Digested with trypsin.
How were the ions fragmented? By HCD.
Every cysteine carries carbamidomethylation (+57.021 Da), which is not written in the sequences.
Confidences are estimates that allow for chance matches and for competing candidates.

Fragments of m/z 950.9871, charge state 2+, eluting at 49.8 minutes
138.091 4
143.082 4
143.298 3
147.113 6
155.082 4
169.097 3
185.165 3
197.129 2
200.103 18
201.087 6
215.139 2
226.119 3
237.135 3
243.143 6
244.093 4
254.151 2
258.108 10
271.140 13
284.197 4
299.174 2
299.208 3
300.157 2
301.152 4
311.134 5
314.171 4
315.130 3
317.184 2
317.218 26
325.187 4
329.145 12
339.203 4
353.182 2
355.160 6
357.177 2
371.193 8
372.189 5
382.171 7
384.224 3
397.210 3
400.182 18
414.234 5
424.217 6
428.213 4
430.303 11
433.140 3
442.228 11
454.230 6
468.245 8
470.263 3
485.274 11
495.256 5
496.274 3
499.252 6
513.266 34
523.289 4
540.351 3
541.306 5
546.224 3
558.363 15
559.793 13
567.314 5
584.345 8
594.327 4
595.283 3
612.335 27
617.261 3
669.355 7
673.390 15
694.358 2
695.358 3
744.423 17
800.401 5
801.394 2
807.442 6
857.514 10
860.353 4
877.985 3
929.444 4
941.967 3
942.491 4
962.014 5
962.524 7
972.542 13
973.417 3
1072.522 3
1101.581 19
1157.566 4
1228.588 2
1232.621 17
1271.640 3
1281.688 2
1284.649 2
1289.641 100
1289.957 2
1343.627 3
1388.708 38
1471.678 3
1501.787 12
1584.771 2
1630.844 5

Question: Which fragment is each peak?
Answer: 147.113 -> y1, 317.218 -> y2, 430.303 -> y3, 558.363 -> y4, 673.390 -> y5, 744.423 -> y6, 857.514 -> y7, 972.542 -> y8, 1101.581 -> y9, 1232.621 -> y10, 1289.641 -> y11, 1388.708 -> y12, 1501.787 -> y13, 1630.844 -> y14, 143.082 -> b2, 200.103 -> b3, 271.140 -> b4, 400.182 -> b5, 513.266 -> b6, 612.335 -> b7, 669.355 -> b8, 800.401 -> b9, 929.444 -> b10, 1157.566 -> b12, 1228.588 -> b13, 1343.627 -> b14, 1471.678 -> b15, 1584.771 -> b16, 299.208 -> y2-H2O, 540.351 -> y4-H2O, 1271.640 -> y11-H2O, 382.171 -> b5-H2O, 495.256 -> b6-H2O, 594.327 -> b7-H2O, 243.143 -> a4, 372.189 -> a5, 485.274 -> a6, 584.345 -> a7, 201.087 -> int(AE), 244.093 -> int(DQ), 258.108 -> int(GAE), 284.197 -> int(IK(ac)), 300.157 -> int(DLA), 314.171 -> int(AEL), 315.130 -> int(ADQ), 329.145 -> int(AGAE), 357.177 -> int(DQI), 371.193 -> int(GAEL), 428.213 -> int(LADQ), 433.140 -> int(GMED)

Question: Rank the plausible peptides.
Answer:
- AAGAELVGMEDLADQIK(ac)K, 90%

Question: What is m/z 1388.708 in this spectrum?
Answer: m/z 1388.708 is due to y12, that is, the last 12 residues (VGMEDLADQIKK), charge 1+.

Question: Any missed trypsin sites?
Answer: Count: 0.

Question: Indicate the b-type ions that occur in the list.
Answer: b2, b3, b4, b5, b6, b7, b8, b9, b10, b12, b13, b14, b15 and b16.